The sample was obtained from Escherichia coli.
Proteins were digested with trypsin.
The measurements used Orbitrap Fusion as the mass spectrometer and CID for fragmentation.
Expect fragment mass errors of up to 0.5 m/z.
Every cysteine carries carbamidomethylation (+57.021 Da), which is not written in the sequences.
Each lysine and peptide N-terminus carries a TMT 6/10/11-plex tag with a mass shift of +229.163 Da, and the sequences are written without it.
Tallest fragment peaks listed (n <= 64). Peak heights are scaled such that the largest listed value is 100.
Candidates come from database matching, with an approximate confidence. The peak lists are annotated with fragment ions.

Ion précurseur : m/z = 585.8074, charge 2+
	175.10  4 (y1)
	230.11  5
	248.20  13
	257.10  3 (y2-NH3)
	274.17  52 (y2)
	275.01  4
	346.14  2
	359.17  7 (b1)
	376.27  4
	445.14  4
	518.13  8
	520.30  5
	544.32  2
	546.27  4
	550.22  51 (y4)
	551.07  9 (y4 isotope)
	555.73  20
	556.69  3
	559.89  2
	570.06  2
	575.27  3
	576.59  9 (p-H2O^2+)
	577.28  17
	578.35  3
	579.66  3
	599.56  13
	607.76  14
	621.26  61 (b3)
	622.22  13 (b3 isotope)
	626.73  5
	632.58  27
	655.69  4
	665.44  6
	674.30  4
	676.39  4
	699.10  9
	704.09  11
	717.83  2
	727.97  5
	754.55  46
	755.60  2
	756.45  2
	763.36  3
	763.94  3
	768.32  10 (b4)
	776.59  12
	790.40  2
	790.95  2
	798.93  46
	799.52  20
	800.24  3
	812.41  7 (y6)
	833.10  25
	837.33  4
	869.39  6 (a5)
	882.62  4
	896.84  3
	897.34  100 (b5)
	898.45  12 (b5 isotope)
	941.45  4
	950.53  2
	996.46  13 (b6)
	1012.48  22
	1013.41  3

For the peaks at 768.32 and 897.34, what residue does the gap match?
The observed gap, 129.02, agrees with the residue mass of glutamate (E), 129.04.

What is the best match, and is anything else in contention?
EFDFEVR
P(correct): 98%